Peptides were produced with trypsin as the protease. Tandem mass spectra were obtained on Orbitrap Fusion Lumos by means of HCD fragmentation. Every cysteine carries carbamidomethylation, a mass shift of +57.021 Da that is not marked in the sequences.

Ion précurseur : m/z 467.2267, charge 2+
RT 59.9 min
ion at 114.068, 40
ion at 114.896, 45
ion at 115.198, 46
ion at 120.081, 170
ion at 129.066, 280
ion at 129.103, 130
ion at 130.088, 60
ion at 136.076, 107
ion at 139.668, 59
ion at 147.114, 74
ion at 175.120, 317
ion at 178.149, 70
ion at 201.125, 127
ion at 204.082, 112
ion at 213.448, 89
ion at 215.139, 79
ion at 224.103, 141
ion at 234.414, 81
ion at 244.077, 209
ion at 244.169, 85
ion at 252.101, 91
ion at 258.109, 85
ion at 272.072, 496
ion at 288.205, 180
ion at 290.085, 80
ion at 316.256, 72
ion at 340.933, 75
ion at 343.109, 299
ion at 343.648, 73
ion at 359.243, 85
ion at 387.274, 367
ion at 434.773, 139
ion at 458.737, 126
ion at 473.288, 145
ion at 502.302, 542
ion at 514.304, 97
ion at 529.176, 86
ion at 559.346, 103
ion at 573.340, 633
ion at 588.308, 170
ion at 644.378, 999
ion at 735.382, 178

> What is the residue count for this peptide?
8 amino acid residues.

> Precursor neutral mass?
M = (m/z − 1.00728) × 2 = 932.439 Da.

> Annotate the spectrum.
y1 175.120; y2 288.205; y3 387.274; y4 502.302; y5 573.340; y6 644.378; b2 290.085; b2-H2O 272.072; b3-H2O 343.109; b5-H2O 529.176; internal AAD 258.109

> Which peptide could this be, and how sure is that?
ECAADVLR (0.99)

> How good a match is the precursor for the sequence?
The m/z calculates to 467.2266, so the error is +0.3 ppm.

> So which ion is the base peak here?
Ion: y6. m/z: 644.378. Corresponds to the last 6 residues (AADVLR), charge 1+.

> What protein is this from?
Protein HGH1 homolog (CELE_Y54H5A.2, Q9BL64), residues 214 to 221.